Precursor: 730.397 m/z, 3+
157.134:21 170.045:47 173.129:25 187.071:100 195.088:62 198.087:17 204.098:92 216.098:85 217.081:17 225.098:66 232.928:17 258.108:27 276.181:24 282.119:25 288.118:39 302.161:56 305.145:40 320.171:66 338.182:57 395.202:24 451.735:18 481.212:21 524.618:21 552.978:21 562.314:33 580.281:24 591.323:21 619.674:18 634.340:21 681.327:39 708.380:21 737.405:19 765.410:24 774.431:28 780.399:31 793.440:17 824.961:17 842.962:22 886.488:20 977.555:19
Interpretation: LSHGSAQVKGHGKKVADALTNA (confidence 0.90)
Elemental formula: C93H157N31O30
Theoretical neutral mass: 2188.1713 Da
Intensity explained: 61%
Backbone bonds with an ion: 8 of 21
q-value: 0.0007
Fragment annotation: 173.129 a(2), 187.071 y(2)-NH3, 195.088 int HG, 198.087 int TN-H2O, 204.098 y(2), 216.098 int TN, 225.098 int SH, 258.108 int ADA, 282.119 int SHG, 288.118 y(3)-NH3, 305.145 y(3), 320.171 b(3)-H2O, 338.182 b(3), 395.202 b(4), 681.327 b(7), 780.399 b(8), 793.440 b(16) 2+, 886.488 b(18) 2+

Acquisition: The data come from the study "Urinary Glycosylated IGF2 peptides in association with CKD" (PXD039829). Derived from Homo sapiens. Urine from two healthy volunteers and eight chronic kidney disease patients was analysed by CE-MS/MS to identify naturally occurring O-linked glycopeptides, mainly from IGF2. The design is a small discovery set, with associations tested in a separate large urinary peptide database. Experimental condition: material: urine; method: CE-MS/MS, Orbitrap Velos, positive mode, HCD. Note that the peptides were measured with no protease digestion.